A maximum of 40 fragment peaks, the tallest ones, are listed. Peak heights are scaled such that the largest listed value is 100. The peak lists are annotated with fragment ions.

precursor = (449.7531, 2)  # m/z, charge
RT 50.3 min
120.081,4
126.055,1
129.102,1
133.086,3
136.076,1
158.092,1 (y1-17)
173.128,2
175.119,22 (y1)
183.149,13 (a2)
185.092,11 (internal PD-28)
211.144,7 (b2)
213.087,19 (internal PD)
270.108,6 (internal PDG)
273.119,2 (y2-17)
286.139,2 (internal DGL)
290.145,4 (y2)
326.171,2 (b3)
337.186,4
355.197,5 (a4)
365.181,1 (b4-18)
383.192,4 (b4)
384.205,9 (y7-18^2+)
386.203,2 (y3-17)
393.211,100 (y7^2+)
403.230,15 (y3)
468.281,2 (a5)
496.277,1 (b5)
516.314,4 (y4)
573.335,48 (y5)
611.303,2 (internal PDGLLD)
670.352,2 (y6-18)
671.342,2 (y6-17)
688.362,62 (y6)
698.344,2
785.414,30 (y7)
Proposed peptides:
#1 LPDGLLDR: very strong, 99%
Formula: C39H67N11O13; Share of listed intensity explained: 96%; Bond coverage: 7 of 7; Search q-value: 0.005; Precursor neutral mass: 897.492 Da; Specificity: one end was not made by the enzyme; Residues the ladder does not order: none

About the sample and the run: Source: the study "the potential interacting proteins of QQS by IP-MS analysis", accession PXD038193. Species: Arabidopsis thaliana. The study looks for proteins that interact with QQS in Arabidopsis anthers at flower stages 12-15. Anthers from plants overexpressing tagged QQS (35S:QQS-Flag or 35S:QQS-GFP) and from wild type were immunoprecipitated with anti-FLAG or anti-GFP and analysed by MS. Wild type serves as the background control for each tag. The sample: material: anthers; time: flower stage 12-15; genotype: QQS overexpression (35S:QQS-Flag); extract: anti-FLAG immunoprecipitation. Enzyme: trypsin. The instrument was LTQ, and the fragmentation method was HCD.